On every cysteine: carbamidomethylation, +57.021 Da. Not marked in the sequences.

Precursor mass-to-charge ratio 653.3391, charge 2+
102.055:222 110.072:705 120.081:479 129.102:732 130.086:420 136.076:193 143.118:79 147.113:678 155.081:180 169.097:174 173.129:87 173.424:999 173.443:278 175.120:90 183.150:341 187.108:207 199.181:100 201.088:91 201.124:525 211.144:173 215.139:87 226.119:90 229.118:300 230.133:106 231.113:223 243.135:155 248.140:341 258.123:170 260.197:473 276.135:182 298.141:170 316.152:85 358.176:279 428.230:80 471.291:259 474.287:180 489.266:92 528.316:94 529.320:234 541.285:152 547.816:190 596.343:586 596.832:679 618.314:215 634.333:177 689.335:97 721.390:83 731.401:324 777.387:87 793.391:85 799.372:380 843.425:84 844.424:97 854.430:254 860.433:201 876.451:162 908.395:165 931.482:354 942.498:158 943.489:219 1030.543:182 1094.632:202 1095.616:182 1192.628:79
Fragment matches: 147.113 y1 +K | 260.197 y2 +L | 489.266 y4 +ND | 618.314 y5 +E | 731.401 y6 +L | 860.433 y7 +E | 931.482 y8 +A | 1030.543 y9 +V | 276.135 b2 +QF | 129.102 y1-H2O | 130.086 y1-NH3 | 843.425 y7-NH3 | 258.123 b2-H2O | 358.176 b3-NH3 | 428.230 b4-H2O | 248.140 a2 | 102.055 immonium E | 120.081 immonium F
ID: QFVAELENDLK
Posterior probability: 0.99
PTMs: none | Share of listed intensity explained: 35% | Cleavages seen: 8 of 10 | Measured neutral mass: 1304.664 Da | Stretches of unproven order: Q1-F2, N8-D9

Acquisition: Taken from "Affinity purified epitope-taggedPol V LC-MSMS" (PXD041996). The specimen is from Arabidopsis thaliana. Experimental condition: strain: T87 cell line; material: cultured cells; genotype: stably expressing 3xFLAG-10xHis-NRPE1 and GFP; extract: anti-FLAG affinity purified Pol V complex; medium: JPL3 medium. The proteins had been digested by trypsin. Spectra from Q Exactive, fragmentation method HCD.